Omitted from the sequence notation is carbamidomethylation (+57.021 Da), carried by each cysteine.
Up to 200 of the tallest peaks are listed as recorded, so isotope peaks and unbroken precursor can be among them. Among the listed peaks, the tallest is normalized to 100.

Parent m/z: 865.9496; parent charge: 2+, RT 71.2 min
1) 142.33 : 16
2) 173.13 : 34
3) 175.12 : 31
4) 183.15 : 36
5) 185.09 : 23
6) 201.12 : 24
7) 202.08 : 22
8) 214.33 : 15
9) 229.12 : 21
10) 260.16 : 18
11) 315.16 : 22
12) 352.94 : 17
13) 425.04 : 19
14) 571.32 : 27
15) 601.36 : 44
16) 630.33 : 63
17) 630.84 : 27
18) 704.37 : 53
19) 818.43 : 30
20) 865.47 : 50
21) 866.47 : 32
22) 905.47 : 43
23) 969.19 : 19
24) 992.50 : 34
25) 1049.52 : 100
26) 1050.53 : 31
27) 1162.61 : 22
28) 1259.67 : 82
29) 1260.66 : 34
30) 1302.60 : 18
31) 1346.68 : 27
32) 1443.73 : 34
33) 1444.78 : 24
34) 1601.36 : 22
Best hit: SLSPSPLGSSAASTALER
Posterior probability: 0.99
Mods: none
Formula: C72H123N21O28
Monoisotopic mass: 1729.8846 Da
Explained intensity: 58%
Backbone bonds with an ion: 10 of 17
Protein match: F-BAR domain only protein 1 (FCHO1, O14526)
Protein positions: 583-600
Organism: Homo sapiens
Precursor neutral mass: 1729.885 Da
Fragment matches: a2 173.13, y1 175.12, internal SP 185.09, b2 201.12, a3 260.16, y5-H2O 571.32, y13++ 630.33, y13++ isotope 630.84, y8 818.43, y9 905.47, y10 992.50, y11 1049.52, y11 isotope 1050.53, y12 1162.61, y13 1259.67, y14 1346.68, y15 1443.73

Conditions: organism=Homo sapiens. Conditions of this sample: strain: OSU-CLL; material: cells; treatment: alkyne-tagged analog 19; time: 2 h; extract: click-chemistry biotin azide streptavidin pull-down, tryptic digest. The peptides result from digestion with trypsin. Peptides were fragmented with HCD and the spectra were recorded on Orbitrap Fusion Lumos.